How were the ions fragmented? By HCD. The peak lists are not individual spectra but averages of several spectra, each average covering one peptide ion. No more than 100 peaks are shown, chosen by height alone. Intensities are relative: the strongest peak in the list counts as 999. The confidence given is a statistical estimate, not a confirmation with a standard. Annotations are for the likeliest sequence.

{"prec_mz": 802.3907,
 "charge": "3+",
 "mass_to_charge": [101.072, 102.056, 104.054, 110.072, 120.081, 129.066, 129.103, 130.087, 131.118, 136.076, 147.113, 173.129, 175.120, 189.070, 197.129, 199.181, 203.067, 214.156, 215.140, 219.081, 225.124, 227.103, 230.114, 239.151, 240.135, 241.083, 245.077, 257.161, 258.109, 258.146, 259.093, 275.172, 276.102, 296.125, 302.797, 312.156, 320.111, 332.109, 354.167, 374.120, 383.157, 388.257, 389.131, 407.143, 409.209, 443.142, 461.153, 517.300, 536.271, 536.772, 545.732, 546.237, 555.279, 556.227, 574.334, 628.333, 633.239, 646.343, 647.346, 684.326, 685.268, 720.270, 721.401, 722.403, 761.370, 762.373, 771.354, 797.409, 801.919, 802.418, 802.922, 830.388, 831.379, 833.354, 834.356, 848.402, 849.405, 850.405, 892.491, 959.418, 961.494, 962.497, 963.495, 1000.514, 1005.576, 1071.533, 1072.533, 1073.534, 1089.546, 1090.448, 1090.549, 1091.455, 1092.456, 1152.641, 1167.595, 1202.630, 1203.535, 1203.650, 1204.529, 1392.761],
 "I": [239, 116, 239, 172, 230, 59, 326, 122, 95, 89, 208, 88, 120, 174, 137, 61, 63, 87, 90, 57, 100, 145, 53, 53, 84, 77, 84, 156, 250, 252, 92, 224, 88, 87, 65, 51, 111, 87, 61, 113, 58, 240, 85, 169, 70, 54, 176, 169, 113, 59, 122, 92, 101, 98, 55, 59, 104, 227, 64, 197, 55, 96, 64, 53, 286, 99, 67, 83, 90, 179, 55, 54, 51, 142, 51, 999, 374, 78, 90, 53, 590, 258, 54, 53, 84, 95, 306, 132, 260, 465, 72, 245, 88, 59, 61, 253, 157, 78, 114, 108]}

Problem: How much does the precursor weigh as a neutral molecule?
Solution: 2404.150 Da, the result of (m/z minus 1.00728) times 3.

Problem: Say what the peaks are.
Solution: 147.11 (y_1); 275.17 (y_2); 388.26 (y_3); 517.30 (y_4); 646.34 (y_5); 761.37 (y_6); 848.40 (y_7); 961.49 (y_8); 1089.55 (y_9); 1202.63 (y_10); 189.07 (b_2); 320.11 (b_3); 407.14 (b_4); 633.24 (b_6); 720.27 (b_7); 833.35 (b_8); 1090.45 (b_10); 1203.54 (b_11); 129.10 (y_1-H2O); 130.09 (y_1-NH3); 257.16 (y_2-H2O); 258.15 (y_2-NH3); 628.33 (y_5-H2O); 830.39 (y_7-H2O); 831.38 (y_7-NH3); 1071.53 (y_9-H2O); 536.27 (y_9-H2O^2); 389.13 (b_4-H2O); 203.07 (int(SD)); 219.08 (int(MS)); 227.10 (int(PE)); 230.11 (int(QE-CO)); 241.08 (int(EE-H2O)); 245.08 (int(DE)); 258.11 (int(QE)); 259.09 (int(EE)); 276.10 (int(GMS)); 332.11 (int(SDE)); 374.12 (int(DEE)); 461.15 (int(SDEE)); 555.28 (int(PESIQ)); 684.33 (int(PESIQE)); 101.07 (Imm-Q); 102.06 (Imm-E); 104.05 (Imm-M); 536.77 (y_9-H2O^2 M+1); 647.35 (y_5 M+1); 762.37 (y_6 M+1); 834.36 (b_8 M+1); 849.41 (y_7 M+1); 850.41 (y_7 M+2); 962.50 (y_8 M+1); 963.50 (y_8 M+2); 1090.55 (y_9 M+1); 1091.46 (b_10 M+1); 1092.46 (b_10 M+2); 1203.65 (y_10 M+1); 1204.53 (b_11 M+1)

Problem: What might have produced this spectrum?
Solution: MGMSPESIQEILQLSDEELQK [0.99]

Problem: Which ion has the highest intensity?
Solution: What appears at m/z 848.402 is y_7, namely the last 7 residues (SDEELQK), charge 1+.